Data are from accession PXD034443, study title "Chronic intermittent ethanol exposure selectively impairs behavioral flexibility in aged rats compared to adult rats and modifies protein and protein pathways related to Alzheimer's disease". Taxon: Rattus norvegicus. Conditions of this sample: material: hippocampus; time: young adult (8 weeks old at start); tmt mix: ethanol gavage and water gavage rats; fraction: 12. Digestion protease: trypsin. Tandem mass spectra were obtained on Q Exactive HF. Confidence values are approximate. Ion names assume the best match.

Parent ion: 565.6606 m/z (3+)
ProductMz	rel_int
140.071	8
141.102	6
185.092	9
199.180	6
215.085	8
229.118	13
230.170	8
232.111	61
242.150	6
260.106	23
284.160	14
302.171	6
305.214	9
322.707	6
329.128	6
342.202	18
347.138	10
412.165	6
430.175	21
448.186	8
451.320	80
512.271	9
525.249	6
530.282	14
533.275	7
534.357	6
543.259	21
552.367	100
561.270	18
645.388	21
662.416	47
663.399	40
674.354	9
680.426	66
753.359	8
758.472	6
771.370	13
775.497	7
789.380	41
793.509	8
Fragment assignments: 451.320 -> y1 +K[TMTpro], 552.367 -> y2 +T, 680.426 -> y3 +Q, 793.509 -> y4 +I, 260.106 -> b2 +C[Carbamidomethyl]V, 347.138 -> b3 +S, 448.186 -> b4 +T, 561.270 -> b5 +L, 674.354 -> b6 +L, 789.380 -> b7 +D, 534.357 -> y2-H2O, 662.416 -> y3-H2O, 663.399 -> y3-NH3, 775.497 -> y4-H2O, 329.128 -> b3-H2O, 430.175 -> b4-H2O, 543.259 -> b5-H2O, 771.370 -> b7-H2O, 232.111 -> a2, 533.275 -> a5, 229.118 -> internal LD, 242.150 -> internal IQ, 284.160 -> internal STL-H2O, 302.171 -> internal STL, 342.202 -> internal LLD, 305.214 -> whole tag
Candidate peptides:
1. C[Carbamidomethyl]VSTLLDLIQTK[TMTpro] | 0.99
Modifications: carbamidomethylation on C1 and a TMTpro tag on K12
Precursor error: -0.5 ppm
Intensity explained: 85%
Bonds covered: 10 of 11
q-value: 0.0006
Neutral mass: 1693.960 Da
Residues whose order the peaks leave open: C1-V2